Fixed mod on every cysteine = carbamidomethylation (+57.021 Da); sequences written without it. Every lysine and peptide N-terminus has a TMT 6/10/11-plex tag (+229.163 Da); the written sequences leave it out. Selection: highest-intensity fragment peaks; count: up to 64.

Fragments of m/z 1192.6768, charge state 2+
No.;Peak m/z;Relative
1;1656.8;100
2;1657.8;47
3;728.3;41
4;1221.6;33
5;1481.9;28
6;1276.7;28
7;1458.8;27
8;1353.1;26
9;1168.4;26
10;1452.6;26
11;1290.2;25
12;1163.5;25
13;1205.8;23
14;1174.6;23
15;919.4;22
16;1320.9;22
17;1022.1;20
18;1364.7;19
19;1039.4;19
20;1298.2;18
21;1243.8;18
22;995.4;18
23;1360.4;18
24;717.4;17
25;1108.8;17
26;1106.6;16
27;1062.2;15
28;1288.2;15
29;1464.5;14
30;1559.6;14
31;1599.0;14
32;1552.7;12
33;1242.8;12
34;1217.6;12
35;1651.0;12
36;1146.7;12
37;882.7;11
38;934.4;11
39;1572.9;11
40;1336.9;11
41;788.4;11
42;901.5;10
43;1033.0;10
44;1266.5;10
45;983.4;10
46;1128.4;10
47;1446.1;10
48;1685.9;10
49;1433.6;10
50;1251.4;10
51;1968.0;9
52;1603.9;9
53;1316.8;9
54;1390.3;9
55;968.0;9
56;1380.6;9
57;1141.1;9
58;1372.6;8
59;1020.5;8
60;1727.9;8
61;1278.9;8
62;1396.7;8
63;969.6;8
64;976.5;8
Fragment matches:
1656.8 y16
1657.8 y16 isotope
728.3 b4
1221.6 b9
1163.5 y11
995.4 b7
1106.6 y10
1968.0 b17
Match: IQQEPGIILGPGSSTLFIER, probability 0.90
Explained intensity: 26%; Backbone bonds with an ion: 5 of 19; Protein: Vascular endothelial growth factor receptor 1 (FLT1, P17948); Protein positions: 701-720; Organism: Homo sapiens; Precursor neutral mass: 2383.339 Da; Order not shown by the fragments: I1-E4, P5-I7, P11-F17, I18-R20

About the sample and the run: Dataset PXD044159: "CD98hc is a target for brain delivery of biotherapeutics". The sample was taken from Homo sapiens. Digestion was done with trypsin. MS instrument: Orbitrap Fusion | fragmentation: CID. Expect fragment mass errors of up to 0.5 m/z.